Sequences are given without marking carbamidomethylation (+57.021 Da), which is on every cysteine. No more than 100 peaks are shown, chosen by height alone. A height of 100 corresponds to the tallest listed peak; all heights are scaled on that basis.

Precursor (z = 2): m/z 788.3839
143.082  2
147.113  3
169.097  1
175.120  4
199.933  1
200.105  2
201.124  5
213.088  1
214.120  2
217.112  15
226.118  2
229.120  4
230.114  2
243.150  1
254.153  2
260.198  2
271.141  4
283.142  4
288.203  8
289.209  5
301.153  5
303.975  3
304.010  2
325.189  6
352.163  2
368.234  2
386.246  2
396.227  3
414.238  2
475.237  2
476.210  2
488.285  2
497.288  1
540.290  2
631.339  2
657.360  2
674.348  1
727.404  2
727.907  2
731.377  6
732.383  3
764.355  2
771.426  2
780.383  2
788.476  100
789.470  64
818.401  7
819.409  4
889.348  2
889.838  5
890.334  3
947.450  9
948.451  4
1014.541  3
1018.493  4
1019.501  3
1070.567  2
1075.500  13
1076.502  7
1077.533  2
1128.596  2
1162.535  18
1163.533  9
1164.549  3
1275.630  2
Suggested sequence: AAASLSGAESGADDVVR
Estimated confidence: 99%
Modifications: none; Elemental formula: C63H106N20O27; Precursor error: -0.2 ppm; Cleavages seen: 12 of 16; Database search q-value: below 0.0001; Protein match: RUN and FYVE domain-containing protein 1 (RUFY1, A0AAA9T405); Position in protein: 68-84; Species: Bos taurus; Neutral mass: 1574.753 Da; Order not shown by the fragments: A12-D13, D14-V16
Labelled peaks: 143.082 (b2); 175.120 (y1); 201.124 (int. SL); 214.120 (b3); 230.114 (int. AAS); 283.142 (b4-H2O); 301.153 (b4); 396.227 (b5-H2O); 414.238 (b5); 488.285 (y4); 540.290 (b7-H2O); 674.348 (y6); 731.377 (y7); 732.383 (y7 M+1); 818.401 (y8); 819.409 (y8 M+1); 947.450 (y9); 948.451 (y9 M+1); 1018.493 (y10); 1019.501 (y10 M+1); 1075.500 (y11); 1076.502 (y11 M+1); 1162.535 (y12); 1163.533 (y12 M+1); 1275.630 (y13)

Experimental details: The analysed material came from Bos taurus. Conditions of this sample: material: testes parenchyma. The digestion used trypsin. How were the spectra acquired? On Q Exactive, using HCD.